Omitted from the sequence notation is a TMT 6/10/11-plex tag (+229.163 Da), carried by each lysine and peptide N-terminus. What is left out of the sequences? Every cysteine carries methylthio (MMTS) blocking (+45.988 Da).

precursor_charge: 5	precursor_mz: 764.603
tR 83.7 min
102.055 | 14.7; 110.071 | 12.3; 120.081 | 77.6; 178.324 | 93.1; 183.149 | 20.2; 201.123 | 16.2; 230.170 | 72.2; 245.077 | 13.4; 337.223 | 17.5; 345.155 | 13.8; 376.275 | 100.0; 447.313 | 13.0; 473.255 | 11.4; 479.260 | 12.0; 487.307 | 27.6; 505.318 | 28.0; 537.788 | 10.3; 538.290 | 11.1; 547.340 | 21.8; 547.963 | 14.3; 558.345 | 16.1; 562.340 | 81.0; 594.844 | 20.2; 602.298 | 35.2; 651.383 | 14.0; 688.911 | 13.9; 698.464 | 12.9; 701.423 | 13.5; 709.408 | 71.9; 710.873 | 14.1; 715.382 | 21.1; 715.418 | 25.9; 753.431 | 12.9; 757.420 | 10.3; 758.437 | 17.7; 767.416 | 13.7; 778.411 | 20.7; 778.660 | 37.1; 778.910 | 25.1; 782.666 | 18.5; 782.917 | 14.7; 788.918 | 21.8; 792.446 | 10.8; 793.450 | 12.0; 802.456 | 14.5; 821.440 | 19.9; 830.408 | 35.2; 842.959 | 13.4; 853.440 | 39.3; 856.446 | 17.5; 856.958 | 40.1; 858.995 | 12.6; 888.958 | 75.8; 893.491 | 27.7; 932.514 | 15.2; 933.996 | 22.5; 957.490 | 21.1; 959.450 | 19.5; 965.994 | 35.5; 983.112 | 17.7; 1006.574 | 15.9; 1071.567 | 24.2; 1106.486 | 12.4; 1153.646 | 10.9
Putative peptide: NEEIDEM[Oxidation]IKEAPGPINFTVFLTM[Oxidation]FGEK
Confidence: 99%
Modifications: oxidation on M7 and oxidation on M23
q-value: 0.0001
Measured neutral mass: 3817.979 Da
Ion assignments:
| m/z | ion |
|---|---|
| 102.055 | immonium E |
| 120.081 | immonium F |
| 201.123 | int(TV) |
| 230.170 | cleaved tag |
| 245.077 | int(DE) |
| 376.275 | y1 |
| 473.255 | b2 |
| 479.260 | int(PGPIN) |
| 487.307 | y2-H2O |
| 505.318 | y2 |
| 558.345 | int(KEA) |
| 562.340 | y3 |
| 602.298 | b3 |
| 709.408 | y4 |
| 715.382 | b4 |
| 782.917 | y11(2+) |
| 788.918 | b9(2+) |
| 792.446 | y5-CH4SO |
| 830.408 | b5 |
| 853.440 | b10(2+) |
| 856.446 | y5 |
| 888.958 | b11(2+) |
| 893.491 | y6-CH4SO |
| 957.490 | y6 |
| 959.450 | b6 |
| 965.994 | b13(2+) |
| 1006.574 | y7-CH4SO |
| 1106.486 | b7 |
| 1153.646 | y8-CH4SO |

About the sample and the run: The sample was obtained from Mus musculus. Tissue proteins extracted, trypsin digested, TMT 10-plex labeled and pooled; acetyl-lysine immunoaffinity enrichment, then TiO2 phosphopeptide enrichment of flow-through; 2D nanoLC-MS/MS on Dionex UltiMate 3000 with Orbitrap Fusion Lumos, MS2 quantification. The sample: strain: C57BL/6J; material: quadriceps muscle; extract: TiO2 phosphopeptide enrichment (acetyl-lysine flow-through); sex: male; mixed groups: young, aged, aged + Corylin, pooled reference. Cleaved with trypsin. The instrument used was Orbitrap Fusion Lumos.